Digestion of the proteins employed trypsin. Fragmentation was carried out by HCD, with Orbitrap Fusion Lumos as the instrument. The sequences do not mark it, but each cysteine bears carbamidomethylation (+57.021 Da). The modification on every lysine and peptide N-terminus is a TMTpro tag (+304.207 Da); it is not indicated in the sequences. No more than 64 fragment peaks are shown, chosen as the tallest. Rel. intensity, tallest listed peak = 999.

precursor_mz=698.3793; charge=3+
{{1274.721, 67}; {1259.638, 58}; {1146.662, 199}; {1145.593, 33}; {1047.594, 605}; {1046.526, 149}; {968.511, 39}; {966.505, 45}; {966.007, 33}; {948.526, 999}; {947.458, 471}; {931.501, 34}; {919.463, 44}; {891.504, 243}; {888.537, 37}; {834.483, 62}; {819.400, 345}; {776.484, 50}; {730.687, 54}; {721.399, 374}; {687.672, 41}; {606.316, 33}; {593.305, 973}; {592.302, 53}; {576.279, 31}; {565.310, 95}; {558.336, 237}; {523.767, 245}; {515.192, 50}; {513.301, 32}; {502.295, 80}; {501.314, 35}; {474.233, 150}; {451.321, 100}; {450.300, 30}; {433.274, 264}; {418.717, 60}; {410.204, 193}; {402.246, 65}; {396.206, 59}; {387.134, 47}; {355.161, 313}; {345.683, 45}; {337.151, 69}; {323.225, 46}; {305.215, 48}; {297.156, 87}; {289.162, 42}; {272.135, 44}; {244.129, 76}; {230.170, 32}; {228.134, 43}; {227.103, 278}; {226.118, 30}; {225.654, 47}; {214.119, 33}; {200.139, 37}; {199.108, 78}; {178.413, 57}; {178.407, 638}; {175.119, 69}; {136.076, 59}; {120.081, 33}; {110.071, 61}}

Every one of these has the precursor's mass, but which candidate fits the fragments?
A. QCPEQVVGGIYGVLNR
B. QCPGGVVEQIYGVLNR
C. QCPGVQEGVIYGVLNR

Candidate A. Matched ions (b and y): 19 for A, 10 for B and 10 for C.

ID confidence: 99%
Explained peaks: y1 at 175.119 | y2 at 289.162 | y3 at 402.246 | y4 at 501.314 | y5 at 558.336 | y6 at 721.399 | y7 at 834.483 | y8 at 891.504 | y9 at 948.526 | y10 at 1047.594 | y11 at 1146.662 | y12 at 1274.721 | b1 at 433.274 | b2 at 593.305 | b4 at 819.400 | b5 at 947.458 | b6 at 1046.526 | b7 at 1145.593 | b9 at 1259.638 | y2-17 at 272.135 | y9-17 at 931.501 | b2-17 at 576.279 | a2 at 565.310 | a5 at 919.463 | PE-28 internal at 199.108 | QV-28 internal at 200.139 | VGG internal at 214.119 | PE internal at 227.103 | QV internal at 228.134 | PEQ-18 internal at 337.151 | PEQ internal at 355.161 | CPE internal at 387.134 | CPEQ internal at 515.192 | Y immonium at 136.076 | cleaved tag at 305.215